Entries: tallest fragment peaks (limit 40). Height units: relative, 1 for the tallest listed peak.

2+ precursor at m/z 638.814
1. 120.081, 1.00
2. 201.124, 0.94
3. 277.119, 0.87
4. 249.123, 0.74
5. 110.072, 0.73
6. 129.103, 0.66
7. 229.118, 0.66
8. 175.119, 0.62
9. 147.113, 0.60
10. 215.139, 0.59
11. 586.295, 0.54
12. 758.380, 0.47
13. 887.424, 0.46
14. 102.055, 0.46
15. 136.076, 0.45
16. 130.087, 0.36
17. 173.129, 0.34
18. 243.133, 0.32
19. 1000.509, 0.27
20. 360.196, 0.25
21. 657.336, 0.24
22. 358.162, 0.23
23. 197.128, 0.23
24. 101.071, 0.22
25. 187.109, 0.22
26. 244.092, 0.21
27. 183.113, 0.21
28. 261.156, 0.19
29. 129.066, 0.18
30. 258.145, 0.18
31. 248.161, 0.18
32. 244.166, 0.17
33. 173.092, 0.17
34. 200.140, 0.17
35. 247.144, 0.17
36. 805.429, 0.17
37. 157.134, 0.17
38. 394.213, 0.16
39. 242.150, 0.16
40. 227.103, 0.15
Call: FEIETAPENAR
Assignment confidence: confident
Molecular formula: C55H85N15O20; Calculated monoisotopic mass: 1275.6095 Da; Explained intensity: 39%; Bond coverage: 7 of 10; Organism: Caenorhabditis elegans; Neutral mass: 1275.613 Da; Order not fixed by the main ion series: F1-E2, P7-E8, N9-A10
Peaks accounted for: 102.055 -> imm(E), 120.081 -> imm(F), 175.119 -> y1, 249.123 -> a2, 277.119 -> b2, 360.196 -> y3, 586.295 -> y5, 657.336 -> y6, 758.380 -> y7, 887.424 -> y8, 1000.509 -> y9

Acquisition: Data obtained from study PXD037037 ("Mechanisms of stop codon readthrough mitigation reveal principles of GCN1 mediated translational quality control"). Organisms in this study: Caenorhabditis elegans and Homo sapiens. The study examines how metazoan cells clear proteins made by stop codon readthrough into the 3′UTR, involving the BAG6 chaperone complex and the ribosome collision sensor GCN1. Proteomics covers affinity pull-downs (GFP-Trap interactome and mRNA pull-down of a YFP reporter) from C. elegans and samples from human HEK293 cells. Digestion enzyme: trypsin. The measurements used Q Exactive HF as the mass spectrometer and HCD for fragmentation.